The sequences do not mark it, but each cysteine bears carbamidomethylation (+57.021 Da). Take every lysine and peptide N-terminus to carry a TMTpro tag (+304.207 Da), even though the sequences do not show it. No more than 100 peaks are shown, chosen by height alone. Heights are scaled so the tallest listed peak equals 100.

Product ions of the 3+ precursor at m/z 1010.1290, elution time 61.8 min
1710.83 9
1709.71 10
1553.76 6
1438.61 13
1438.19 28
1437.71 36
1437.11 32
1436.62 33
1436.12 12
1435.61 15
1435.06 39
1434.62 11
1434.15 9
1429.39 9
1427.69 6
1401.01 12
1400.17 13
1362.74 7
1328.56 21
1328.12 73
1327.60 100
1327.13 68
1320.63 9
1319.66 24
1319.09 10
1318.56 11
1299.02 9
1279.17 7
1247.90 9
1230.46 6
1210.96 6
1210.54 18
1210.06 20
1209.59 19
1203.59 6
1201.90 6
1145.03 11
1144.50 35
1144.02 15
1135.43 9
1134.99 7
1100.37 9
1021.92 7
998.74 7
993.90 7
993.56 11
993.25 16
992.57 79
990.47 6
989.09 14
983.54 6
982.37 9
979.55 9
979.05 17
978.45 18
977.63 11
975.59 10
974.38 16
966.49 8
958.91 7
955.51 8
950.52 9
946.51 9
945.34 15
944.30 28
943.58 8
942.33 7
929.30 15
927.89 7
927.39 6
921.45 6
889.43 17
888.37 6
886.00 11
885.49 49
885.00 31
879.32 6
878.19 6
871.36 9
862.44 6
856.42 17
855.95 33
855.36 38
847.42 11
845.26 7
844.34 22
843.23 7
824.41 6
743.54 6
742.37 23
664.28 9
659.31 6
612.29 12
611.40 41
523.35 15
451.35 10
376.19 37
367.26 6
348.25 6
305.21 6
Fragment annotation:
mz,ion
451.35,y1 +K
611.40,y2 +C
889.43,y4 +YD
523.35,y5++ +R
1709.71,y10
855.36,y10++
1144.02,y15++
1201.90,y16++ +D
1327.13,y19++ +PPG
885.49,y19+++
376.19,b1 +A
742.37,b5
871.36,b6 +E
1319.66,b10
927.89,b14++
992.57,b15++ +E
1209.59,b18++ +RYD
977.63,y12-H2O++
1134.99,y15-H2O++
348.25,a1
612.29,y2 13C
743.54,b5 13C
1320.63,b10 13C
1710.83,y10 13C
Rank 1: APPGDEEGFDYNEEERYDCK
P(correct): 0.99
Molecular formula: C118[13C]14H192N28[15N]4O47S | Calculated monoisotopic mass: 3027.3689 Da | Mass error: -1.2 ppm | Matched intensity: 32% | Bonds covered: 10 of 19 | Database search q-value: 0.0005 | From protein: E3 ubiquitin-protein ligase Hakai (CBLL1, Q75N03) | Protein positions: 55-74 | Protein's organism: Homo sapiens

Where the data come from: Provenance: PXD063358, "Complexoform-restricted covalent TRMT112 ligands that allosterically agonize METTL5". The sample was taken from Homo sapiens. Conditions of this sample: strain: Ramos; material: cells; extract: streptavidin enrichment of probe-labelled proteins (protein-directed ABPP); method: TMT multiplex, MS3, Orbitrap; multiplexed conditions: DMSO or competitors FWG-1A, FWG-1B, FWG-2A, FWG-2B (50 µM, 3 h) followed by alkyne probes FWG-3A, FWG-3B, FWG-4A, FWG-4B (10 µM, 1 h); fraction: 03. Enzyme: trypsin. Which fragmentation method? CID. MS2 resolution: low (0.5 m/z tolerance).